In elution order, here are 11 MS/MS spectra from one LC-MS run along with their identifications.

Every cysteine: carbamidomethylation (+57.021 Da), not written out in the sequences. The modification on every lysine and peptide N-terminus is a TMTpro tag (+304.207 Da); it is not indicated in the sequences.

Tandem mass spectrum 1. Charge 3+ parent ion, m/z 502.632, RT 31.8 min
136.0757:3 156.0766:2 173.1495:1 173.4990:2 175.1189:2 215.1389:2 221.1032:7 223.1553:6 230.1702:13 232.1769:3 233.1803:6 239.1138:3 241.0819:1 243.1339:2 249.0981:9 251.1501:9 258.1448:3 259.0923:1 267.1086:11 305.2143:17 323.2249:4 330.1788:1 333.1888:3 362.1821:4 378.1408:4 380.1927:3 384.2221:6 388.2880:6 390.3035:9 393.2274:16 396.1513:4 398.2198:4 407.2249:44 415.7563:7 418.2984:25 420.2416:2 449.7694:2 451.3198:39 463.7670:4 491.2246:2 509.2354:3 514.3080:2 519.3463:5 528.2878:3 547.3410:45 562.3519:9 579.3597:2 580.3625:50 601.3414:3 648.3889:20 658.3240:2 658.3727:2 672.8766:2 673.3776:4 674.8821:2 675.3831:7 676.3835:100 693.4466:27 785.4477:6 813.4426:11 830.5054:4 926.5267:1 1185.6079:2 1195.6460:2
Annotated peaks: [(451.3198, "y1+ +K"), (580.3625, "y2+ +E"), (693.4466, "y3+ +L"), (830.5054, "y4+ +H"), (415.7563, "y4++"), (418.2984, "b1+ +L"), (547.3410, "b2+ +E"), (676.3835, "b3+ +E"), (813.4426, "b4+ +H"), (407.2249, "b4++"), (926.5267, "b5+ +L"), (463.7670, "b5++"), (528.2878, "b6++ +E"), (562.3519, "y2-H2O+"), (658.3727, "b3-H2O+"), (398.2198, "b4-H2O++"), (390.3035, "a1+"), (519.3463, "a2+"), (648.3889, "a3+"), (785.4477, "a4+"), (215.1389, "int(LE-CO)"), (223.1553, "int(HL-CO)"), (239.1138, "int(EH-CO)"), (241.0819, "int(EE-H2O)"), (243.1339, "int(LE)"), (249.0981, "int(EH-H2O)"), (251.1501, "int(HL)"), (259.0923, "int(EE)"), (267.1086, "int(EH)"), (362.1821, "int(EHL-H2O)"), (378.1408, "int(EEH-H2O)"), (380.1927, "int(EHL)"), (396.1513, "int(EEH)"), (509.2354, "int(EEHL)"), (305.2143, "tag ion")]
Assignment: LEEHLEK
Estimated probability: 0.99
Close rivals: none close
Formula: C55[13C]14H114N12[15N]4O20 | Precursor neutral mass: 1504.874 Da | Order not shown by the fragments: none

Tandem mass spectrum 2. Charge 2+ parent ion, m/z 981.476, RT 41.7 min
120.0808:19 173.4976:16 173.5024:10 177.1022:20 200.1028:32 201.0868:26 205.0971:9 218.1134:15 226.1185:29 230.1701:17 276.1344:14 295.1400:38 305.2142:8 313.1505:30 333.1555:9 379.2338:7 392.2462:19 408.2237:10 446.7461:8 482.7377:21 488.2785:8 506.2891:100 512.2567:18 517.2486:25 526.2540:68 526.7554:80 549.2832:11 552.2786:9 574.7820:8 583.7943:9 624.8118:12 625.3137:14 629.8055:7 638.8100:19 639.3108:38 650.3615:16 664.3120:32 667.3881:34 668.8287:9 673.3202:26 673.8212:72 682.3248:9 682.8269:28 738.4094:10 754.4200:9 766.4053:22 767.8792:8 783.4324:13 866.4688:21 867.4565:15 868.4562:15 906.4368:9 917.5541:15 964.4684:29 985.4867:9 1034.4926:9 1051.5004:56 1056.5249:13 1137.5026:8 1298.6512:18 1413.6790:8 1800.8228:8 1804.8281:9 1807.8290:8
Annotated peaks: [(667.3881, "y7+"), (754.4200, "y8+ +S"), (985.4867, "y10+ +CA"), (1056.5249, "y11+ +A"), (1298.6512, "y13+ +LE"), (1413.6790, "y14+ +D"), (549.2832, "b2+ +ED"), (664.3120, "b3+ +D"), (906.4368, "b5+ +LE"), (1137.5026, "b7+ +AC"), (650.3615, "y7-NH3+"), (305.2142, "tag ion")]
Assignment: EDDLEACASPPALGGR
Estimated probability: 0.90
Close rivals: none close
Formula: C75[13C]7H133N21[15N]2O30S | Precursor neutral mass: 1960.937 Da | Order not shown by the fragments: E1-D2, L4-E5, P10-R16

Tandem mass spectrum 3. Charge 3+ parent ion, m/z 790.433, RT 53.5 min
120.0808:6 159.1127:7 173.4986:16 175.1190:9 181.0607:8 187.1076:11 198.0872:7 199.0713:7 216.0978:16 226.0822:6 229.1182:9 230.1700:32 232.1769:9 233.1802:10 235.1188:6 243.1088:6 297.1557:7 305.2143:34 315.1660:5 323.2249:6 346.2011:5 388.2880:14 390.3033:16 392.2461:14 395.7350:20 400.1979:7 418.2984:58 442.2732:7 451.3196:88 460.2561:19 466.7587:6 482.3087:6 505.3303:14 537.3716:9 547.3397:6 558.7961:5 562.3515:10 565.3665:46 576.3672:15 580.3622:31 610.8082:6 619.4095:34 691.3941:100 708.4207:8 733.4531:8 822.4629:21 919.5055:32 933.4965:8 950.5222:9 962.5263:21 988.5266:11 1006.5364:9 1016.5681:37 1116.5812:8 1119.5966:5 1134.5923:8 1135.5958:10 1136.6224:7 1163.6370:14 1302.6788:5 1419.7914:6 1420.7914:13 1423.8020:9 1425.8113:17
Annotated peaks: [(451.3196, "y1+ +K"), (580.3622, "y2+ +E"), (708.4207, "y3+ +Q"), (822.4629, "y4+ +N"), (950.5222, "y5+ +Q"), (1136.6224, "y7+ +SV"), (392.2461, "b1+ +S"), (505.3303, "b2+ +L"), (576.3672, "b3+ +A"), (691.3941, "b4+ +D"), (919.5055, "b6+ +VE"), (1006.5364, "b7+ +S"), (1134.5923, "b8+ +Q"), (562.3515, "y2-H2O+"), (346.2011, "y3-NH3++"), (933.4965, "y5-NH3+"), (466.7587, "y5-H2O++"), (1119.5966, "y7-NH3+"), (988.5266, "b7-H2O+"), (1116.5812, "b8-H2O+"), (1302.6788, "b10-H2O+"), (159.1127, "int(VS-CO)"), (187.1076, "int(VS)"), (198.0872, "int(SQ-H2O)"), (216.0978, "int(SQ)"), (229.1182, "int(VE)"), (243.1088, "int(QN)"), (297.1557, "int(SQV-H2O)"), (315.1660, "int(SQV)"), (305.2143, "tag ion"), (1135.5958, "b8+ isotope")]
Assignment: SLADVESQVSVQNQEK
Estimated probability: 0.99
Close rivals: none close
Formula: C88[13C]14H171N23[15N]4O36 | Precursor neutral mass: 2368.277 Da | Order not shown by the fragments: V5-E6, S10-V11

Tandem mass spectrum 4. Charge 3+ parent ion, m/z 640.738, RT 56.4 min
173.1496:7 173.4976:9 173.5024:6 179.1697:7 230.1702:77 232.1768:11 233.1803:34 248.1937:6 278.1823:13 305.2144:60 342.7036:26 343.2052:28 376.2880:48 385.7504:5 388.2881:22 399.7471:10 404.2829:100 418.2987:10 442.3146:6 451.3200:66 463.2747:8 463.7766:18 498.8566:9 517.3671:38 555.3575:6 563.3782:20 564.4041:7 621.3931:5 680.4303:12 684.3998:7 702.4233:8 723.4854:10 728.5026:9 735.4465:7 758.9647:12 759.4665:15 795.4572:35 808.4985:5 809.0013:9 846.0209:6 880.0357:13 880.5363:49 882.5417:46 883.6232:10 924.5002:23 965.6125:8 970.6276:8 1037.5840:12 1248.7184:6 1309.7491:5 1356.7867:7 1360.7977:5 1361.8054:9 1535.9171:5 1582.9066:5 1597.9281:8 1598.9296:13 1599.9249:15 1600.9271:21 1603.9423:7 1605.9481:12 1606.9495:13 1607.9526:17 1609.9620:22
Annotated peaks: [(451.3200, "y1+ +K"), (883.6232, "y2+ +K"), (442.3146, "y2++"), (498.8566, "y3++ +I"), (563.3782, "y4++ +E"), (680.4303, "b3+ +YLV"), (795.4572, "b4+ +D"), (924.5002, "b5+ +E"), (1037.5840, "b6+ +I"), (735.4465, "b7++ +K"), (305.2144, "tag ion")]
Assignment: YLVDEIKK
Estimated probability: 0.95
Close rivals: none close
Formula: C71[13C]21H153N13[15N]6O23 | Precursor neutral mass: 1919.192 Da | Order not shown by the fragments: Y1-V3

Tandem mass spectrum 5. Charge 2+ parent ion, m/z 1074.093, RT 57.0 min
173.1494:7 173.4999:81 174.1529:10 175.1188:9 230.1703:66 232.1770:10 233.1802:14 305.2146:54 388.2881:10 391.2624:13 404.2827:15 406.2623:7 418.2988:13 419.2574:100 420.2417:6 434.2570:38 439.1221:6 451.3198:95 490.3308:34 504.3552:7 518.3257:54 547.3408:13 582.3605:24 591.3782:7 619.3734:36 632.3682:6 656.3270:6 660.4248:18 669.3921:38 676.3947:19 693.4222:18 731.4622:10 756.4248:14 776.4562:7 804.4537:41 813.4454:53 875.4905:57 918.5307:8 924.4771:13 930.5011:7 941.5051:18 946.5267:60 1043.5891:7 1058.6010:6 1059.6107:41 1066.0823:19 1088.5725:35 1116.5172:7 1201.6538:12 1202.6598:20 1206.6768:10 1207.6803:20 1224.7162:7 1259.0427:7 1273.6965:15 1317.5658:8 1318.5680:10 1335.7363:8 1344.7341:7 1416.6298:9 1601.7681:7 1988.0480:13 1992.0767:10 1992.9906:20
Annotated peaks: [(451.3198, "y1+ +K"), (582.3605, "y2+ +M"), (669.3921, "y3+ +S"), (756.4248, "y4+ +S"), (813.4454, "y5+ +G"), (941.5051, "y6+ +Q"), (1088.5725, "y7+ +F"), (1201.6538, "y8+ +L"), (419.2574, "b1+ +N"), (518.3257, "b2+ +V"), (619.3734, "b3+ +T"), (676.3947, "b4+ +G"), (804.4537, "b5+ +Q"), (875.4905, "b6+ +A"), (946.5267, "b7+ +A"), (1059.6107, "b8+ +L"), (1206.6768, "b9+ +F"), (924.4771, "y6-NH3+"), (391.2624, "a1+"), (490.3308, "a2+"), (591.3782, "a3+"), (776.4562, "a5+"), (918.5307, "a7+"), (305.2146, "tag ion")]
Assignment: NVTGQAALFQGSSMK
Estimated probability: 0.99
Close rivals: none close
Formula: C81[13C]14H157N21[15N]4O28S | Precursor neutral mass: 2146.171 Da | Order not shown by the fragments: none

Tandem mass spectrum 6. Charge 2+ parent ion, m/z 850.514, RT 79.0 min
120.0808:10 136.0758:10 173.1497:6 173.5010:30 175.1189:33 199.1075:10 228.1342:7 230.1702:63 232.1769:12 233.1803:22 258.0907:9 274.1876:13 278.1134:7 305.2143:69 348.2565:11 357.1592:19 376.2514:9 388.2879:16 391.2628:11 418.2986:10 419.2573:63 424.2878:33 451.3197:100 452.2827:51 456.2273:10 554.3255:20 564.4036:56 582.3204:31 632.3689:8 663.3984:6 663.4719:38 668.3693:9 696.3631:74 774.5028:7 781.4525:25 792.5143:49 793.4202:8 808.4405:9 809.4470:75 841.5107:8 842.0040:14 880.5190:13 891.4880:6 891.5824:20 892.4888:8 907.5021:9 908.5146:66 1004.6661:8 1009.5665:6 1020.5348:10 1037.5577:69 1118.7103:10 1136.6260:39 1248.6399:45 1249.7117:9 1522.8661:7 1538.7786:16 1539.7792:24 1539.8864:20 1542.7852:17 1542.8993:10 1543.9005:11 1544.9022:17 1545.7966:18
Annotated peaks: [(451.3197, "y1+ +K"), (564.4036, "y2+ +L"), (663.4719, "y3+ +V"), (792.5143, "y4+ +E"), (891.5824, "y5+ +V"), (1004.6661, "y6+ +L"), (1118.7103, "y7+ +N"), (419.2573, "b1+ +N"), (582.3204, "b2+ +Y"), (696.3631, "b3+ +N"), (809.4470, "b4+ +L"), (908.5146, "b5+ +V"), (1037.5577, "b6+ +E"), (1136.6260, "b7+ +V"), (1249.7117, "b8+ +L"), (774.5028, "y4-H2O+"), (891.4880, "b5-NH3+"), (1020.5348, "b6-NH3+"), (391.2628, "a1+"), (554.3255, "a2+"), (668.3693, "a3+"), (781.4525, "a4+"), (880.5190, "a5+"), (1009.5665, "a6+"), (841.5107, "parent-H2O++"), (842.0040, "parent-NH3++"), (228.1342, "int(NL)"), (278.1134, "int(YN)"), (136.0758, "Imm-Y"), (305.2143, "tag ion")]
Assignment: NYNLVEVLK
Estimated probability: 0.99
Close rivals: none close
Formula: C66[13C]14H132N14[15N]4O21 | Precursor neutral mass: 1699.013 Da | Order not shown by the fragments: none

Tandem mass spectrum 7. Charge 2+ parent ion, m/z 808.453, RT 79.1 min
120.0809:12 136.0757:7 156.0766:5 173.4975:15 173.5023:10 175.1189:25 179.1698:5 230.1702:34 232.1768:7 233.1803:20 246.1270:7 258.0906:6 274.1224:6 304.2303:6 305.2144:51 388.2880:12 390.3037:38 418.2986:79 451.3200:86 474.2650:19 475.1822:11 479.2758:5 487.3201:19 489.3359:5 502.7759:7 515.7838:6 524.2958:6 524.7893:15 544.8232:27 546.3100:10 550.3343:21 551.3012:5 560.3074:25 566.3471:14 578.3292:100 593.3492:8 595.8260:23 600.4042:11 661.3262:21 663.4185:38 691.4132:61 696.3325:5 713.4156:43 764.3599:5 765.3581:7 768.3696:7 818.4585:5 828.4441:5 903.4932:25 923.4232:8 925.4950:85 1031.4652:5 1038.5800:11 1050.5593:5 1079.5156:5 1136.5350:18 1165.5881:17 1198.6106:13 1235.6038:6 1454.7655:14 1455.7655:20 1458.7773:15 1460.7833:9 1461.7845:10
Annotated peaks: [(451.3200, "y1+ +K"), (566.3471, "y2+ +D"), (713.4156, "y3+ +F"), (828.4441, "y4+ +D"), (925.4950, "y5+ +P"), (1038.5800, "y6+ +L"), (1198.6106, "y7+ +C"), (418.2986, "b1+ +L"), (578.3292, "b2+ +C"), (691.4132, "b3+ +L"), (903.4932, "b5+ +PD"), (1050.5593, "b6+ +F"), (1165.5881, "b7+ +D"), (390.3037, "a1+"), (550.3343, "a2+"), (663.4185, "a3+"), (246.1270, "int(CL-CO)"), (274.1224, "int(CL)"), (475.1822, "int(PDFD)"), (120.0809, "Imm-F"), (305.2144, "tag ion")]
Assignment: LCLPDFDK
Estimated probability: 0.99
Close rivals: none close
Formula: C61[13C]14H120N12[15N]4O20S | Precursor neutral mass: 1614.891 Da | Order not shown by the fragments: none
Probable co-eluting peptide: RGTGGVDTAAVGGVFDVSNADR, 3+, precursor 809.08. Ions: y1+ 175.1189, y6+ 661.3262, y8+ 923.4232, y10+ 1079.5156, y11+ 1136.5350, y12+ 1235.6038

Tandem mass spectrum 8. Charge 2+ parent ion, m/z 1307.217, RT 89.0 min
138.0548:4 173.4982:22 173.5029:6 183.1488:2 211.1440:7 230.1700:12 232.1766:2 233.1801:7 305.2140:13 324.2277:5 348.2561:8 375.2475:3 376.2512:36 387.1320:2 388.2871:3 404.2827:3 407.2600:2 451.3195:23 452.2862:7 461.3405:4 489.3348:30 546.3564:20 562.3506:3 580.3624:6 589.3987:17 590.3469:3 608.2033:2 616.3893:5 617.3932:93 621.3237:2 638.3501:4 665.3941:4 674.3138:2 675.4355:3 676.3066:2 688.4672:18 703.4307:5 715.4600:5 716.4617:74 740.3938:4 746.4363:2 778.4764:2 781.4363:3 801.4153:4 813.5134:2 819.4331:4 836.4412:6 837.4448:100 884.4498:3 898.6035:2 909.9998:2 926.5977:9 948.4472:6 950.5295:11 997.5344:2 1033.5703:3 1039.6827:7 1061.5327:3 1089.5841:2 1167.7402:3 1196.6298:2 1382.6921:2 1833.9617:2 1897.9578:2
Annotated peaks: [(451.3195, "y1+ +K"), (580.3624, "y2+ +E"), (740.3938, "y3+ +C"), (837.4448, "y4+ +P"), (950.5295, "y5+ +I"), (1897.9578, "y13+"), (376.2512, "b1+ +A"), (489.3348, "b2+ +I"), (546.3564, "b3+ +G"), (617.3932, "b4+ +A"), (716.4617, "b5+ +V"), (813.5134, "b6+ +P"), (926.5977, "b7+ +L"), (1039.6827, "b8+ +I"), (1167.7402, "b9+ +Q"), (562.3506, "y2-H2O+"), (819.4331, "y4-H2O+"), (1033.5703, "y6-CH4SO+"), (1196.6298, "y7-CH4SO+"), (1382.6921, "y9-CH4SO+"), (1833.9617, "y13-CH4SO+"), (348.2561, "a1+"), (461.3405, "a2+"), (589.3987, "a4+"), (688.4672, "a5+"), (898.6035, "a7+"), (183.1488, "int(PL-CO)"), (211.1440, "int(PL)"), (324.2277, "int(PLI)"), (387.1320, "int(PCE)"), (452.2862, "int(PLIQ)"), (638.3501, "int(PLIQGE)"), (305.2140, "tag ion")]
Assignment: AIGAVPLIQGEYM(ox)IPCEK
Estimated probability: 0.99
Close rivals: none close
Formula: C105[13C]14H195N23[15N]4O33S2 | Precursor neutral mass: 2612.419 Da | Order not shown by the fragments: G10-M13

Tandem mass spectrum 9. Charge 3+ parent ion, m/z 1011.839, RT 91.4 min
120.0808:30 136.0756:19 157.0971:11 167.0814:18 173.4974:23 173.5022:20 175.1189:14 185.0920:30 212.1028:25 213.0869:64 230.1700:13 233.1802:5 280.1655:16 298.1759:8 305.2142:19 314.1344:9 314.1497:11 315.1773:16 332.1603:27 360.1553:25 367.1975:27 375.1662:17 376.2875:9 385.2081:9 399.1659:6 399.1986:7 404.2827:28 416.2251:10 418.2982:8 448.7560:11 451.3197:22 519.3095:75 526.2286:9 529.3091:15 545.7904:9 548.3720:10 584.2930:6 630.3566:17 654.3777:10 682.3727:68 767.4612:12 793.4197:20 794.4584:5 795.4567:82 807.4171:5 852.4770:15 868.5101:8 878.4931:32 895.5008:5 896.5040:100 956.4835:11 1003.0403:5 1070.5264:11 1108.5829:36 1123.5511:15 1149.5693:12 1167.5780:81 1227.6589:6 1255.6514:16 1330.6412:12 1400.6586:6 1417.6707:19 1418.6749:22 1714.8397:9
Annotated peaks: [(175.1189, "y1+ +R"), (404.2827, "b1+ +V"), (519.3095, "b2+ +D"), (682.3727, "b3+ +Y"), (795.4567, "b4+ +L"), (896.5040, "b5+ +T"), (1108.5829, "b7+ +PD"), (1255.6514, "b8+ +F"), (315.1773, "y3-H2O+"), (416.2251, "y4-CH4SO+"), (529.3091, "y5-CH4SO+"), (630.3566, "y6-CH4SO+"), (793.4197, "y7-CH4SO+"), (956.4835, "y8-CH4SO+"), (1070.5264, "y9-CH4SO+"), (1167.5780, "y10-CH4SO+"), (1330.6412, "y11-CH4SO+"), (1417.6707, "y12-CH4SO+"), (1714.8397, "y15-CH4SO+"), (878.4931, "b5-H2O+"), (376.2875, "a1+"), (654.3777, "a3+"), (767.4612, "a4+"), (868.5101, "a5+"), (1227.6589, "a8+"), (157.0971, "int(PS-CO)"), (167.0814, "int(PS-H2O)"), (185.0920, "int(PS)"), (212.1028, "int(PN)"), (213.0869, "int(PD)"), (280.1655, "int(PSL-H2O)"), (298.1759, "int(PSL)"), (314.1344, "int(TPD)"), (314.1497, "int(FPS-H2O)"), (332.1603, "int(FPS)"), (360.1553, "int(PDF)"), (375.1662, "int(YPN)"), (385.2081, "int(PSLS)"), (120.0808, "Imm-F"), (136.0756, "Imm-Y"), (305.2142, "tag ion"), (1418.6749, "y12-CH4SO+ isotope")]
Assignment: VDYLTPDFPSLSYPNYYTLM(ox)TGR
Estimated probability: 0.90
Close rivals: none close
Formula: C134[13C]7H206N28[15N]2O42S | Precursor neutral mass: 3032.495 Da | Order not shown by the fragments: P6-D7, P9-G22

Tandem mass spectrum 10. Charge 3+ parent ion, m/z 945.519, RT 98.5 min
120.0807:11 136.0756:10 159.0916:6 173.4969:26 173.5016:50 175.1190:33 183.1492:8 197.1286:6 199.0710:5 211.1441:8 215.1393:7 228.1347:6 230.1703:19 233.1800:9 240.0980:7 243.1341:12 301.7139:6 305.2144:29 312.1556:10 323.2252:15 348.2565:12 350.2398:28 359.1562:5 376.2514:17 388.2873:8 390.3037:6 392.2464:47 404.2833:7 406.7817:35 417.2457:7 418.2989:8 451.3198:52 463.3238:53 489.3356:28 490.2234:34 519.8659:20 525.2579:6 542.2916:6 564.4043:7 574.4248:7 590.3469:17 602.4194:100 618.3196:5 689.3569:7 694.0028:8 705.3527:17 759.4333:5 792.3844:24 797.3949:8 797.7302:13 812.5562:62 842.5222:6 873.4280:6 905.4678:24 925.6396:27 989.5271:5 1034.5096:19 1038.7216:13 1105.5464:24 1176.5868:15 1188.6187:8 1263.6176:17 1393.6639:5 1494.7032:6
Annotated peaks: [(175.1190, "y1+ +R"), (417.2457, "y3+ +LE"), (618.3196, "y5+ +NS"), (705.3527, "y6+ +S"), (792.3844, "y7+ +S"), (905.4678, "y8+ +I"), (1034.5096, "y9+ +E"), (1105.5464, "y10+ +A"), (1176.5868, "y11+ +A"), (1263.6176, "y12+ +S"), (376.2514, "b1+ +A"), (489.3356, "b2+ +L"), (602.4194, "b3+ +L"), (812.5562, "b5+ +PL"), (925.6396, "b6+ +L"), (1038.7216, "b7+ +L"), (348.2565, "a1+"), (574.4248, "a3+"), (183.1492, "int(LP-CO)"), (211.1441, "int(LP)"), (215.1393, "int(LE-CO)"), (243.1341, "int(LE)"), (359.1562, "int(ESAA)"), (305.2144, "tag ion")]
Assignment: ALLPLLLESSTESAAEISSNSLER
Estimated probability: 0.99
Close rivals: none close
Formula: C116[13C]7H209N29[15N]2O44 | Precursor neutral mass: 2833.535 Da | Order not shown by the fragments: P4-L5, E8-E12, N20-S21, L22-E23

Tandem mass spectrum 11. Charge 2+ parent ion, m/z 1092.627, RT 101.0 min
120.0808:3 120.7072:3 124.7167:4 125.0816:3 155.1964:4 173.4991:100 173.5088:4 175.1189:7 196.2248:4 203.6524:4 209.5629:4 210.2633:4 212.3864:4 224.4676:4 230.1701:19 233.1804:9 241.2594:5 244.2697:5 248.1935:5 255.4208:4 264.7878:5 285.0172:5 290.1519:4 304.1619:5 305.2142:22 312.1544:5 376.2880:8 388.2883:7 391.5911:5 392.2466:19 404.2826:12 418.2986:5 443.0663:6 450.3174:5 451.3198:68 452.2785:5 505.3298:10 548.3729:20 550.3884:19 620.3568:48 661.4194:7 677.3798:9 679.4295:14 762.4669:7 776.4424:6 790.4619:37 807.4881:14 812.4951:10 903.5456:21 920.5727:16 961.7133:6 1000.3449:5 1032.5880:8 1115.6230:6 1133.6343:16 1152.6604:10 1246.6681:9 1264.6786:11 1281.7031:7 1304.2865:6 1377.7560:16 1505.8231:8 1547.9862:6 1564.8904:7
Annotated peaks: [(451.3198, "y1+ +K"), (550.3884, "y2+ +V"), (679.4295, "y3+ +E"), (807.4881, "y4+ +Q"), (920.5727, "y5+ +I"), (1152.6604, "y7+ +TM"), (1281.7031, "y8+ +E"), (1564.8904, "y11+ +GLL"), (392.2466, "b1+ +S"), (505.3298, "b2+ +L"), (620.3568, "b3+ +D"), (677.3798, "b4+ +G"), (790.4619, "b5+ +L"), (903.5456, "b6+ +L"), (1032.5880, "b7+ +E"), (1133.6343, "b8+ +T"), (1264.6786, "b9+ +M"), (1377.7560, "b10+ +I"), (1505.8231, "b11+ +Q"), (661.4194, "y3-H2O+"), (1115.6230, "b8-H2O+"), (1246.6681, "b9-H2O+"), (762.4669, "a5+"), (305.2142, "tag ion")]
Assignment: SLDGLLETMIQEVK
Estimated probability: 0.99
Close rivals: none close
Formula: C84[13C]14H168N18[15N]4O30S | Precursor neutral mass: 2183.239 Da | Order not shown by the fragments: none

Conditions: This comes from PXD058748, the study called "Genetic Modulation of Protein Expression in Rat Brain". Sample organism: Rattus norvegicus. Experimental condition: material: whole brain. Proteins were cut into peptides with trypsin. Spectra from Orbitrap Fusion, fragmentation method HCD.